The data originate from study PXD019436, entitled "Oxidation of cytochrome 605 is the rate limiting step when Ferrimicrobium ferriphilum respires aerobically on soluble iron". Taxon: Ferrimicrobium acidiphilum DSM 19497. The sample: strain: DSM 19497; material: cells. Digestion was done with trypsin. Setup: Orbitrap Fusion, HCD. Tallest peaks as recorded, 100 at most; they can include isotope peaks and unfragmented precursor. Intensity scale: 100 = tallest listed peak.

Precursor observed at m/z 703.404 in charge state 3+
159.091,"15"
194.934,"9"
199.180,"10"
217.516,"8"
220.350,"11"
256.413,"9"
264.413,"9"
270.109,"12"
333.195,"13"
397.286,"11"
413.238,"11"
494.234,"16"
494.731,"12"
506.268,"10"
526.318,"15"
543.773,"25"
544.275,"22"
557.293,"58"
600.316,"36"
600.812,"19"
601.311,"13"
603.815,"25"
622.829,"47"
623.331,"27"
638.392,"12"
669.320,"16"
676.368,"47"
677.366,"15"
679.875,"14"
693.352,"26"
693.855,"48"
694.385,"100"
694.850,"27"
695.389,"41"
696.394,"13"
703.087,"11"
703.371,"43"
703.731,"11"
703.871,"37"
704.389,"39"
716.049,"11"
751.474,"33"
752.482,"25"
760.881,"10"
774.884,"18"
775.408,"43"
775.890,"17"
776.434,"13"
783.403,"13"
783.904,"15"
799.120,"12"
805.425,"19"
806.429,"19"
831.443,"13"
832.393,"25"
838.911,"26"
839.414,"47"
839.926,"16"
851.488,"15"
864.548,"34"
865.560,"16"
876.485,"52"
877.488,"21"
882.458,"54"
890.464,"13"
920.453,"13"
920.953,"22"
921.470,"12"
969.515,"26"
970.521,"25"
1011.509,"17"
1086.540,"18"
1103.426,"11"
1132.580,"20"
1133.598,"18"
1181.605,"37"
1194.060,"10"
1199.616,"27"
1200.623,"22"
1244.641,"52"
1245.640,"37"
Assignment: IGKQ[Deamidated]PIILPDGVTVTIEGTR 75% or something unlisted 25%
Fragment ions: internal-PDG = 270.109, y3 = 333.195, y12^2+ = 622.829, y12^2+ 13C = 623.331, b6 = 638.392, y6 = 676.368, y6 13C = 677.366, b7 = 751.474, b7 13C = 752.482, b8 = 864.548, y8 = 876.485, y8 13C = 877.488, y12 = 1244.641, y12 13C = 1245.640